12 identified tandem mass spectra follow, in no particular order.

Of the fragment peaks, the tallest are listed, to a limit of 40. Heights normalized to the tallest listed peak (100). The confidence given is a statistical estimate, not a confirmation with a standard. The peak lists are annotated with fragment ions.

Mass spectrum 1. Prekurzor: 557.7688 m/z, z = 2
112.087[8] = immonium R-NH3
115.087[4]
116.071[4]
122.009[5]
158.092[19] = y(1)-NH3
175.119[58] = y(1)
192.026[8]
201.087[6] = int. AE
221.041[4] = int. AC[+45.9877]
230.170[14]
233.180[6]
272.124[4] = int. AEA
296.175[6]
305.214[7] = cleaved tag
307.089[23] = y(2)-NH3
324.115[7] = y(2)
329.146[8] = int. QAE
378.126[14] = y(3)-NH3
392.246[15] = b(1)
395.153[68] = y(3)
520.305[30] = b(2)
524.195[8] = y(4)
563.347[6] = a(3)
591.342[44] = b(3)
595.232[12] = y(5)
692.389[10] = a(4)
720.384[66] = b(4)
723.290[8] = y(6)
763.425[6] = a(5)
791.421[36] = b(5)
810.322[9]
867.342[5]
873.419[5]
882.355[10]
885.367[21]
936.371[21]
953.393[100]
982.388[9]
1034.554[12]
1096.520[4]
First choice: [+304.2071]-SQAEAC[+45.9877]R
P(correct): 90%
Other contenders: nothing close

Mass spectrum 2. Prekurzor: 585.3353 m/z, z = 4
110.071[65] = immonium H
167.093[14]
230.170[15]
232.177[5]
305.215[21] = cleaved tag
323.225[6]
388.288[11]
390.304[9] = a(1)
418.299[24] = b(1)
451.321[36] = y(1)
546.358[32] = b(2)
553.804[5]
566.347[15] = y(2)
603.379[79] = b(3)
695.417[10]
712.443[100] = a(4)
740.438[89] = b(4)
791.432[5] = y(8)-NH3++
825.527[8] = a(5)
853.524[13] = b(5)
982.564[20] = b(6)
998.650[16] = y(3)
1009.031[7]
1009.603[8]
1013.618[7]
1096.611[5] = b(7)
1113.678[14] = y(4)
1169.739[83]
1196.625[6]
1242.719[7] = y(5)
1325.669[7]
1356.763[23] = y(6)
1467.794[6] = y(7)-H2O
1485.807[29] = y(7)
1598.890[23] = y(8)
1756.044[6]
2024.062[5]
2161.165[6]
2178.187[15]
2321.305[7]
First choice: [TMTpro]-LQGHLENEDK[TMTpro]DK[TMTpro]
P(correct): 99%
Other contenders: nothing close
Monoisotopic mass: 2337.3110 Da; Error: +0.5 ppm; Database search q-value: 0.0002

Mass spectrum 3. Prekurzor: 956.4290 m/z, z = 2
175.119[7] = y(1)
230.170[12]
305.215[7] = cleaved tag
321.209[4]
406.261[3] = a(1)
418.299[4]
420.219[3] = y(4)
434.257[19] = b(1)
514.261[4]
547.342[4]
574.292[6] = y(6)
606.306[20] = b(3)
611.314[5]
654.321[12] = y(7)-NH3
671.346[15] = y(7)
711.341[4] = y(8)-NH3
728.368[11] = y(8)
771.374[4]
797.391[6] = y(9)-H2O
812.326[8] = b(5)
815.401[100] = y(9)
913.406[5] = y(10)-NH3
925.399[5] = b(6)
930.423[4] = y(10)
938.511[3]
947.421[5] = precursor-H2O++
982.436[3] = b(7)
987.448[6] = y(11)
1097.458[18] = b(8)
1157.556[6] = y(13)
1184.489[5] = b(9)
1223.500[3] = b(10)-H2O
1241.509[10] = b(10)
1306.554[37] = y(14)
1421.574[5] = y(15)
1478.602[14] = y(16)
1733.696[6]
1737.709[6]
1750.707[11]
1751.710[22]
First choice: [+304.2071]-EGDC[+45.9877]GLGDSGPPGTSGR
P(correct): 90%
Other contenders: nothing close

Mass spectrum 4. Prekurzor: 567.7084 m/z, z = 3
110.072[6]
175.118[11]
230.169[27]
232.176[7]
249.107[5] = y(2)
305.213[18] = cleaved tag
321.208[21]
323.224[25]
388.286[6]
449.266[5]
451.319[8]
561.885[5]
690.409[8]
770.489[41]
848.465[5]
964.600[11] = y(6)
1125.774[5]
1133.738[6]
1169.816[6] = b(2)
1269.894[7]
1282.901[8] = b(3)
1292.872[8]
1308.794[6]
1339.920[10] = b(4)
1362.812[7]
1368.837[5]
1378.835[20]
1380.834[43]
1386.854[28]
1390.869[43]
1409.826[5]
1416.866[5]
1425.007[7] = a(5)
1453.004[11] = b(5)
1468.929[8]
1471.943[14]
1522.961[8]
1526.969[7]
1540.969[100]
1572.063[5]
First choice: [TMTpro]-K[TMTpro]K[TMTpro]LGLTE
P(correct): 90%
Other contenders: nothing close
Monoisotopic mass: 1700.1018 Da; Error: +0.9 ppm; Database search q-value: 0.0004

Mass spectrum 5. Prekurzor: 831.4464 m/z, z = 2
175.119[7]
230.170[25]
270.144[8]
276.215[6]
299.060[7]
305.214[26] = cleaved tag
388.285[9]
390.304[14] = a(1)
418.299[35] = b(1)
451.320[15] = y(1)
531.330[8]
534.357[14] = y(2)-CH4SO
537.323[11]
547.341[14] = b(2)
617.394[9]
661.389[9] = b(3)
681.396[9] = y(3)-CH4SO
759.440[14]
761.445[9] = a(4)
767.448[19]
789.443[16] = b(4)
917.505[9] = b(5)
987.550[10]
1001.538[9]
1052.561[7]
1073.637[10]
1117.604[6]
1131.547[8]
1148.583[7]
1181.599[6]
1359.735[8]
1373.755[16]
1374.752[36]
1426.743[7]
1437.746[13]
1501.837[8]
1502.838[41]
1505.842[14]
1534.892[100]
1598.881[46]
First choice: [TMTpro]-LENQQM[Oxidation]M[Oxidation]K[TMTpro]
P(correct): 99%
Other contenders: nothing close
Monoisotopic mass: 1660.8774 Da; Error: +0.5 ppm; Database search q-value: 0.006

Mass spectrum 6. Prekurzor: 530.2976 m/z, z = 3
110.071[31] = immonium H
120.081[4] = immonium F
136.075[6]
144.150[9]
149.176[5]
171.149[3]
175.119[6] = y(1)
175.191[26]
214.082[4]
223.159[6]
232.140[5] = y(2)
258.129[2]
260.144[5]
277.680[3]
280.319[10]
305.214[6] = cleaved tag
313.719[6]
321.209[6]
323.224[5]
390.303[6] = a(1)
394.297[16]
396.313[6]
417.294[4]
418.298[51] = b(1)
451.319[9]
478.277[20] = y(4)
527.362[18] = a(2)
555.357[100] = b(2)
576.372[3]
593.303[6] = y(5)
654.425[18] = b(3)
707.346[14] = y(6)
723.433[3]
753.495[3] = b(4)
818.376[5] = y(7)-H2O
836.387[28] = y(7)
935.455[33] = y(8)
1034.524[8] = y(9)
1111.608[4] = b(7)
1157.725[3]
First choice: [TMTpro]-LHVVENDFVGR
P(correct): 99%
Other contenders: nothing close
Monoisotopic mass: 1587.8694 Da; Error: +1.0 ppm; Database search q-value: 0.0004

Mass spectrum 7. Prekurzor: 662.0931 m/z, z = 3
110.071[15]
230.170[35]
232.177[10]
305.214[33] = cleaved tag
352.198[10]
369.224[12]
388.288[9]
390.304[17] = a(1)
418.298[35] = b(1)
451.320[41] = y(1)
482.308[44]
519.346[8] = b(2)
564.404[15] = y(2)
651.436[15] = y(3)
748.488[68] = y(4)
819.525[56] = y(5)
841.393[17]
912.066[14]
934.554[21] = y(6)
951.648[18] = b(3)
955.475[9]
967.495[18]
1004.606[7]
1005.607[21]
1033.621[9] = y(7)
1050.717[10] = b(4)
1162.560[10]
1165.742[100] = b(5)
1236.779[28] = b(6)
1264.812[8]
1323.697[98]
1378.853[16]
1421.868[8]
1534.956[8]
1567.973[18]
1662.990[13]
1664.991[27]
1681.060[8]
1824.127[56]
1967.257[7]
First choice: [TMTpro]-ITK[TMTpro]VDAPSLK[TMTpro]
P(correct): 99%
Other contenders: nothing close
Monoisotopic mass: 1983.2550 Da; Error: +1.2 ppm; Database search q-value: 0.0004

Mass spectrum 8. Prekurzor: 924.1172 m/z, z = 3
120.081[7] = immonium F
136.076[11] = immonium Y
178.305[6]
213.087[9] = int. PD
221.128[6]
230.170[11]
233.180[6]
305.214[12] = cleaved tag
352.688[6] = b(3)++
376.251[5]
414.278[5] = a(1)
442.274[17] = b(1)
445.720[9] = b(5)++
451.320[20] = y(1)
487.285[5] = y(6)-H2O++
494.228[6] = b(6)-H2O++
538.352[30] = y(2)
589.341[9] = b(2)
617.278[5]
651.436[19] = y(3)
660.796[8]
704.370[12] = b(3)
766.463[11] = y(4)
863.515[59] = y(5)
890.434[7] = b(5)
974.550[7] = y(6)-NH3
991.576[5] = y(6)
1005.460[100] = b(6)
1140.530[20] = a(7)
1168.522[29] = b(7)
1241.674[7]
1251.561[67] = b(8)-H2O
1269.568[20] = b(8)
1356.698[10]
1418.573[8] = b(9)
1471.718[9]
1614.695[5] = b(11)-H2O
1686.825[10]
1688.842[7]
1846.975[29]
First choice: [+304.2071]-HFDGEDYTC[+45.9877]ITFQPDLSK[+304.2071]
P(correct): 90%
Other contenders: nothing close

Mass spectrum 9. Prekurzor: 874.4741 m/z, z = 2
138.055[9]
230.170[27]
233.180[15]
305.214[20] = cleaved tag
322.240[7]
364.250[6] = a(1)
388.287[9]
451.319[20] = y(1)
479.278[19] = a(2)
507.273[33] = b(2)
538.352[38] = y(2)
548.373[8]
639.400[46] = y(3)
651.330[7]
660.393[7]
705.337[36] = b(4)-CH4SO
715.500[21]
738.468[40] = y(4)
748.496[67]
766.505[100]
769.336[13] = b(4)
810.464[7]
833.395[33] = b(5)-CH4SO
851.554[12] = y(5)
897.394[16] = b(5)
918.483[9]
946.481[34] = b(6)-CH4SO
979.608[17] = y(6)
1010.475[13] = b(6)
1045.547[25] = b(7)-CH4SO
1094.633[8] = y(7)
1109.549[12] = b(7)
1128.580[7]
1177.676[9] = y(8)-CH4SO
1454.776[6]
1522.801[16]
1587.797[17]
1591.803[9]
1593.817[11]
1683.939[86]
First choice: [TMTpro]-SDM[Oxidation]DQIVTSK[TMTpro]
P(correct): 99%
Other contenders: nothing close
Monoisotopic mass: 1746.9319 Da; Error: +1.0 ppm; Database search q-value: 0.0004

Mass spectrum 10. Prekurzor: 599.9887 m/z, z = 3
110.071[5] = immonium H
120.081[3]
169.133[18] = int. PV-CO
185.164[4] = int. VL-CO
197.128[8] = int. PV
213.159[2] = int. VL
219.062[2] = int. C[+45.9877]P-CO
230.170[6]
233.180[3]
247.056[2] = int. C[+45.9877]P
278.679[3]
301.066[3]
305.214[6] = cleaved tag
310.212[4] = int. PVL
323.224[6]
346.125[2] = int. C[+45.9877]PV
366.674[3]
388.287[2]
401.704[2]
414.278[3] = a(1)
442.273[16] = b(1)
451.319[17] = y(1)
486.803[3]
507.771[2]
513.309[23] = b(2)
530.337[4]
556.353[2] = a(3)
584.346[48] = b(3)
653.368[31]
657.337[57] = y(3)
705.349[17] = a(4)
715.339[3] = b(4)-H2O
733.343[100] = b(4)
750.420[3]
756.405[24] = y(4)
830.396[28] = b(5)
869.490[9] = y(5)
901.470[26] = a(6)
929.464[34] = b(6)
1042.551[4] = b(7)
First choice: [+304.2071]-HAAC[+45.9877]PVLVGC[+45.9877]K[+304.2071]
P(correct): 90%
Other contenders: nothing close

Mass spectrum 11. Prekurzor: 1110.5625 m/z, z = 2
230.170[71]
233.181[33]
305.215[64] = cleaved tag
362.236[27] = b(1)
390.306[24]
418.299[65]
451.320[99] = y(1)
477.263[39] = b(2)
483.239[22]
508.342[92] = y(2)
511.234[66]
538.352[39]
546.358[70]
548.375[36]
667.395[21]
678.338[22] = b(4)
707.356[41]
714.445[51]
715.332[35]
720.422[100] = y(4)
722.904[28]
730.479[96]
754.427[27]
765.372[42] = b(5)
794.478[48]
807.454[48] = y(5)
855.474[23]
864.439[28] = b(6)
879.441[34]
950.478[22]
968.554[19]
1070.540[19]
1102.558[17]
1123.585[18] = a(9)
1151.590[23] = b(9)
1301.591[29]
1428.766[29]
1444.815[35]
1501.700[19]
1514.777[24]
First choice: [+304.2071]-GDNSSVSSLC[+45.9877]ISPDGK[+304.2071]
P(correct): 90%
Other contenders: nothing close

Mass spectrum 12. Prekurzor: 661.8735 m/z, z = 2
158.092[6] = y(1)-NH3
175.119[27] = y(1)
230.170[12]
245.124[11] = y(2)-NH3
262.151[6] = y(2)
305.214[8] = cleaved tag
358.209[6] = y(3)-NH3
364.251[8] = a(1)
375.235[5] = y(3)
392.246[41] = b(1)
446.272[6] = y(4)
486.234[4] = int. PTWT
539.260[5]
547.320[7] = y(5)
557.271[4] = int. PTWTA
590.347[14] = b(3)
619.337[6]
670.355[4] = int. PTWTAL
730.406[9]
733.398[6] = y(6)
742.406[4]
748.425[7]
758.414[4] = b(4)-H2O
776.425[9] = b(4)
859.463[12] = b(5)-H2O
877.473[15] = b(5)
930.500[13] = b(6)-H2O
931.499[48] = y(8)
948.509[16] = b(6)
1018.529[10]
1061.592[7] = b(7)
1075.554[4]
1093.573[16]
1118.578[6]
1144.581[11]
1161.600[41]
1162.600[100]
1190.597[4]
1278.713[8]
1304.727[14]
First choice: [TMTpro]-SPTWTALSR
P(correct): 99%
Other contenders: nothing close
Monoisotopic mass: 1321.7315 Da; Error: +0.7 ppm; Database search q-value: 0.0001

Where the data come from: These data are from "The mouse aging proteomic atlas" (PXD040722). Sample from Mus musculus. Protease: trypsin. The mass spectrometer used for acquisition was Orbitrap Fusion Lumos.